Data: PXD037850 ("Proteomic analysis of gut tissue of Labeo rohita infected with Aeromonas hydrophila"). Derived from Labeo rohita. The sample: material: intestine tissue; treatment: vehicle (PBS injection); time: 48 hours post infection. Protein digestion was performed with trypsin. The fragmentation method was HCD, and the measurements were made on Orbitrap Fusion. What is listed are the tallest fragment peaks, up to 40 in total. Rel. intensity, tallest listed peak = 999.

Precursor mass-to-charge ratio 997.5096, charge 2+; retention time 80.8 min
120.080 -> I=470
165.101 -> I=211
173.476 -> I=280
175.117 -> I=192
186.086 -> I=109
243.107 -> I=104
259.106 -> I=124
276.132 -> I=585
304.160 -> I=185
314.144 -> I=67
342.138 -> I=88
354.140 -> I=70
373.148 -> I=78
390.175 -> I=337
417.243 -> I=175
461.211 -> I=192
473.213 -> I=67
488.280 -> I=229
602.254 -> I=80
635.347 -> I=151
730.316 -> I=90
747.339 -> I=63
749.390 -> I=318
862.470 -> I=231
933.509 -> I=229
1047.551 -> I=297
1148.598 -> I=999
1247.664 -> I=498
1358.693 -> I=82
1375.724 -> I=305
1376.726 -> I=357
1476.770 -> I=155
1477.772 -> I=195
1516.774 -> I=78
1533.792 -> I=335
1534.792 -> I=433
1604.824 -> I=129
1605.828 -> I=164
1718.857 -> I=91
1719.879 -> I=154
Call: FQNAGTQVTNALNFAIER
Est. probability: 99%
Runners-up: n/a
Modifications: none
Calculated mass: 1993.0017 Da
Precursor mass error: +1.5 ppm
Bonds covered: 16 of 17
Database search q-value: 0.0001
Protein match: Tryptophan 2,3-dioxygenase (TDO2, A0A498NRY6)
Residues: 1163-1180
Species: Labeo rohita
Residues whose order the peaks leave open: F1-Q2
Ion assignments:
ion	m/z
immonium F	120.080
y1	175.117
internal NA	186.086
internal QN	243.107
b2-NH3	259.106
b2	276.132
y2	304.160
internal QNA	314.144
b3-NH3	373.148
b3	390.175
y3	417.243
b4	461.211
y4	488.280
b6-NH3	602.254
y5	635.347
b7-NH3	730.316
b7	747.339
y6	749.390
y7	862.470
y8	933.509
y9	1047.551
y10	1148.598
y11	1247.664
y12-NH3	1358.693
y12	1375.724
y12 isotope	1376.726
y13	1476.770
y13 isotope	1477.772
y14-NH3	1516.774
y14	1533.792
y14 isotope	1534.792
y15	1604.824
y15 isotope	1605.828
y16	1718.857